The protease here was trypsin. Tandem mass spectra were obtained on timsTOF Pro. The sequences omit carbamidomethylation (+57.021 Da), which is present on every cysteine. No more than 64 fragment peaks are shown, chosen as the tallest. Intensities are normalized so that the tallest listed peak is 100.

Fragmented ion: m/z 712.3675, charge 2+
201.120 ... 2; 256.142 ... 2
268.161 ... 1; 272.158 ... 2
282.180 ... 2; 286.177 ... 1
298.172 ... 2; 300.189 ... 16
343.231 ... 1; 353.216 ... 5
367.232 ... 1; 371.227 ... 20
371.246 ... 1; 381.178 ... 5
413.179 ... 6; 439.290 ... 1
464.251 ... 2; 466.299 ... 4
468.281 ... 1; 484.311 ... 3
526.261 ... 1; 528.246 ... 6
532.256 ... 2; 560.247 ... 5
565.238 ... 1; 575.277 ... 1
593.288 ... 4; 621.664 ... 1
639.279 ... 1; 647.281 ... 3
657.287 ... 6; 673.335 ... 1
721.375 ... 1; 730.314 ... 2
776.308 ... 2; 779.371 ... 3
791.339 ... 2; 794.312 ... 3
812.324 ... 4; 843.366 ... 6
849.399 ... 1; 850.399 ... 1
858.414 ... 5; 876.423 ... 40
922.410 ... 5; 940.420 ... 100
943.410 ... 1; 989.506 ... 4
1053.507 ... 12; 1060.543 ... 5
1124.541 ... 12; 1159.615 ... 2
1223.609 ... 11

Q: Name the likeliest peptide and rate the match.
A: TVVAIPWEFSM(+15.99)K
Posterior probability: 0.99

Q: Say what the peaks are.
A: [(201.12, "b2+"), (282.18, "b3-H2O+"), (300.19, "b3+"), (343.23, "a4+"), (353.22, "b4-H2O+"), (371.23, "b4+"), (381.18, "y3+"), (413.18, "y6-H2O++"), (464.25, "y4-CH4SO+"), (466.30, "b5-H2O+"), (484.31, "b5+"), (526.26, "IPWE internal"), (528.25, "y4+"), (560.25, "PWEF internal"), (593.29, "y5-CH4SO+"), (639.28, "y5-H2O+"), (647.28, "PWEFS internal"), (657.29, "y5+"), (779.37, "y6-CH4SO+"), (794.31, "PWEFSM(+15.99) internal"), (843.37, "y6+"), (876.42, "y7-CH4SO+"), (922.41, "y7-H2O+"), (940.42, "y7+"), (989.51, "y8-CH4SO+"), (1053.51, "y8+"), (1060.54, "y9-CH4SO+"), (1124.54, "y9+"), (1159.62, "y10-CH4SO+"), (1223.61, "y10+")]

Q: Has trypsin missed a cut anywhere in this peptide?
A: The peptide contains none.

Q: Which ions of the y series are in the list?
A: y3, y4, y5, y6, y7, y8, y9 and y10.